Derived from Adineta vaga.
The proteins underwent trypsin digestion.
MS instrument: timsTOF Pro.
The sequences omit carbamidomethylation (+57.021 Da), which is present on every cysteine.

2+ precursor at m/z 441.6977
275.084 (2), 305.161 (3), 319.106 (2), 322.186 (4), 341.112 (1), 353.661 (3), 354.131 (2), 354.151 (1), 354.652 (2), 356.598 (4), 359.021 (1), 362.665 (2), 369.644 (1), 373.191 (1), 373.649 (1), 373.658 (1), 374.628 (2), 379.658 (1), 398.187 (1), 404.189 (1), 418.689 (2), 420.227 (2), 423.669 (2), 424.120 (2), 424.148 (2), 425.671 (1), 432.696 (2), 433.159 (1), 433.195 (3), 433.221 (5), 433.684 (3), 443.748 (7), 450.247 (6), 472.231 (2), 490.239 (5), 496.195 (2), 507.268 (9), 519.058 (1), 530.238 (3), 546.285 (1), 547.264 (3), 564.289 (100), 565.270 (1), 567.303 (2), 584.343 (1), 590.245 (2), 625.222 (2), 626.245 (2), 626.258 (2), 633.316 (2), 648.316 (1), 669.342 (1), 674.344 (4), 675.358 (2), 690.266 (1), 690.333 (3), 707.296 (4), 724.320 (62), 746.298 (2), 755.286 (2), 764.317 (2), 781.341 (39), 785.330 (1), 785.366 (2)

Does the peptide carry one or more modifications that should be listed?
No, nothing to report.

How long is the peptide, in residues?
Residue count: 8.

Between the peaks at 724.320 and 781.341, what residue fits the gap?
The gap amounts to 57.021; the matching residue is glycine (G) at residue mass 57.021.

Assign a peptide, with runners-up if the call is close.
TGCGGQFR (99%)

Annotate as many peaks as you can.
564.29 y5; 724.32 y6; 781.34 y7; 507.27 y4; 450.25 y3; 490.24 y4-NH3; 433.22 y3-NH3; 707.30 y6-NH3; 322.19 y2; 547.26 y5-NH3; 305.16 y2-NH3; 319.11 b3; 362.67 y6²⁺; 432.70 prec-H2O²⁺; 764.32 y7-NH3; 275.08 int GCG; 690.27 b7-H2O; 354.15 y6-NH3²⁺